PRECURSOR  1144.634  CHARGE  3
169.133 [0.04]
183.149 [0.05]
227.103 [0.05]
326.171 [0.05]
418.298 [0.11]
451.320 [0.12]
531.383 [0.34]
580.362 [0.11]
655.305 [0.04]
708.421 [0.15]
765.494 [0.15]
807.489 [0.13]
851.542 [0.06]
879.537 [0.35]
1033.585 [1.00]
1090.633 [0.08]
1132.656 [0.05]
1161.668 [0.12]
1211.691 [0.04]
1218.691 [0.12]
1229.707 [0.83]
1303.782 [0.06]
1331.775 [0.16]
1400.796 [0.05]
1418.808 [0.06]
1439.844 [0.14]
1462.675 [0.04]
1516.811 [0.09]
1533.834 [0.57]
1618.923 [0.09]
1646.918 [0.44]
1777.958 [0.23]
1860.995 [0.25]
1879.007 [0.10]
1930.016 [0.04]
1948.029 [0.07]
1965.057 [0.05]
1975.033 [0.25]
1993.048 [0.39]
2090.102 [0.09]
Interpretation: (+304.21)-LIPHNPNAGLSDLMTNPIPVPEVQEK(+304.21)
Estimated probability: 99%
Chemical formula: C141[13C]14H253N35[15N]4O45S
Monoisotopic mass: 3430.8780 Da
Intensity explained: 96%
Precursor neutral mass: 3430.880 Da
Order not fixed by the main ion series: P3-H4, P6-N7, P21-E22
Matched peaks:
169.133 [0.04] [?]
183.149 [0.05] [?]
227.103 [0.05] [internal-PE]
326.171 [0.05] [internal-VPE]
418.298 [0.11] [b1]
451.320 [0.12] [y1]
531.383 [0.34] [b2]
580.362 [0.11] [y2]
655.305 [0.04] [?]
708.421 [0.15] [y3]
765.494 [0.15] [b4]
807.489 [0.13] [y4]
851.542 [0.06] [a5]
879.537 [0.35] [b5]
1033.585 [1.00] [y6]
1090.633 [0.08] [b7]
1132.656 [0.05] [y7]
1161.668 [0.12] [b8]
1211.691 [0.04] [y8-H2O]
1218.691 [0.12] [b9]
1229.707 [0.83] [y8]
1303.782 [0.06] [a10]
1331.775 [0.16] [b10]
1400.796 [0.05] [b11-H2O]
1418.808 [0.06] [b11]
1439.844 [0.14] [y10]
1462.675 [0.04] [?]
1516.811 [0.09] [b12-NH3]
1533.834 [0.57] [b12]
1618.923 [0.09] [a13]
1646.918 [0.44] [b13]
1777.958 [0.23] [b14]
1860.995 [0.25] [b15-H2O]
1879.007 [0.10] [b15]
1930.016 [0.04] [?]
1948.029 [0.07] [?]
1965.057 [0.05] [a16]
1975.033 [0.25] [b16-H2O]
1993.048 [0.39] [b16]
2090.102 [0.09] [b17]

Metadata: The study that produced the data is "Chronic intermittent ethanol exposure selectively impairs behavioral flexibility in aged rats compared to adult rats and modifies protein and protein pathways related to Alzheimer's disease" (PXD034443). The sample originates from Rattus norvegicus. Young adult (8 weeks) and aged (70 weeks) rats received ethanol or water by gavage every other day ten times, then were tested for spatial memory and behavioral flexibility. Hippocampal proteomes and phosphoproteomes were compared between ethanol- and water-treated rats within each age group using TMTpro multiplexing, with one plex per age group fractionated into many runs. Sample conditions: material: hippocampus; time: young adult (8 weeks old at start); tmt mix: ethanol gavage and water gavage rats; fraction: 8. Digestion protease: trypsin. The mass spectrometer used for acquisition was Q Exactive HF.